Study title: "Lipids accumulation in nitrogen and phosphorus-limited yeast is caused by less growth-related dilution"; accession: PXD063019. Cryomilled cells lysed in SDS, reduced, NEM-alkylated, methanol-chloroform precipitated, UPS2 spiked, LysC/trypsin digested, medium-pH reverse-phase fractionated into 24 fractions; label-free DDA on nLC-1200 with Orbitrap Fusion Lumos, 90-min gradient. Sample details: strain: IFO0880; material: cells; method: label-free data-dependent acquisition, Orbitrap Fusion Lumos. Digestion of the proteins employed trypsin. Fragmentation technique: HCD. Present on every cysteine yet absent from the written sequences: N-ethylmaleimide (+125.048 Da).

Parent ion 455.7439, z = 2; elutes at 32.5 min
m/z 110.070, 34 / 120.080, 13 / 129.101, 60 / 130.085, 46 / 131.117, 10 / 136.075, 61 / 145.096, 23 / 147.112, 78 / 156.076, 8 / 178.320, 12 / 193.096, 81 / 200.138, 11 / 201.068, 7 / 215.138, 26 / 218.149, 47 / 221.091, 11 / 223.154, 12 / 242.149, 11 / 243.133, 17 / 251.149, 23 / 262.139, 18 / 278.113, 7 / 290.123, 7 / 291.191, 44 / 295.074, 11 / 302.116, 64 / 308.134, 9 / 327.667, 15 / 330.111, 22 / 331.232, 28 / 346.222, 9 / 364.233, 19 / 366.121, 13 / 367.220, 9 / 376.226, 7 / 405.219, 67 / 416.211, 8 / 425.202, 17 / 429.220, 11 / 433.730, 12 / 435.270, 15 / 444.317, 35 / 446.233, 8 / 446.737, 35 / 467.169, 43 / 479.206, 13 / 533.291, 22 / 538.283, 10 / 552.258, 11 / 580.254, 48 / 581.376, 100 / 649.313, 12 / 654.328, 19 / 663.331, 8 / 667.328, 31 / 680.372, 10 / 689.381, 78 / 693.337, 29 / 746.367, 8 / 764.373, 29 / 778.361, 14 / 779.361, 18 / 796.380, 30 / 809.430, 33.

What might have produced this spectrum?
  TCHLIAK [99%]

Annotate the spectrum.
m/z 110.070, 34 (H immonium) / 120.080, 13 (?) / 129.101, 60 (y1-18) / 130.085, 46 (y1-17) / 131.117, 10 (?) / 136.075, 61 (?) / 145.096, 23 (?) / 147.112, 78 (y1) / 156.076, 8 (?) / 178.320, 12 (?) / 193.096, 81 (?) / 200.138, 11 (y2-18) / 201.068, 7 (?) / 215.138, 26 (?) / 218.149, 47 (y2) / 221.091, 11 (?) / 223.154, 12 (internal-HL-28) / 242.149, 11 (?) / 243.133, 17 (?) / 251.149, 23 (internal-HL) / 262.139, 18 (?) / 278.113, 7 (?) / 290.123, 7 (?) / 291.191, 44 (y5^2) / 295.074, 11 (?) / 302.116, 64 (a2) / 308.134, 9 (?) / 327.667, 15 (?) / 330.111, 22 (b2) / 331.232, 28 (y3) / 346.222, 9 (?) / 364.233, 19 (internal-HLI) / 366.121, 13 (internal-CH) / 367.220, 9 (?) / 376.226, 7 (?) / 405.219, 67 (y6^2) / 416.211, 8 (?) / 425.202, 17 (?) / 429.220, 11 (?) / 433.730, 12 (?) / 435.270, 15 (internal-HLIA) / 444.317, 35 (y4) / 446.233, 8 (?) / 446.737, 35 (precursor-18^2) / 467.169, 43 (b3) / 479.206, 13 (internal-CHL) / 533.291, 22 (?) / 538.283, 10 (?) / 552.258, 11 (a4) / 580.254, 48 (b4) / 581.376, 100 (y5) / 649.313, 12 (?) / 654.328, 19 (?) / 663.331, 8 (?) / 667.328, 31 (?) / 680.372, 10 (?) / 689.381, 78 (?) / 693.337, 29 (b5) / 746.367, 8 (b6-18) / 764.373, 29 (b6) / 778.361, 14 (?) / 779.361, 18 (?) / 796.380, 30 (?) / 809.430, 33 (y6).

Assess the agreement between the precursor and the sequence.
m/z (calc) = 455.7444; error = -1.1 ppm.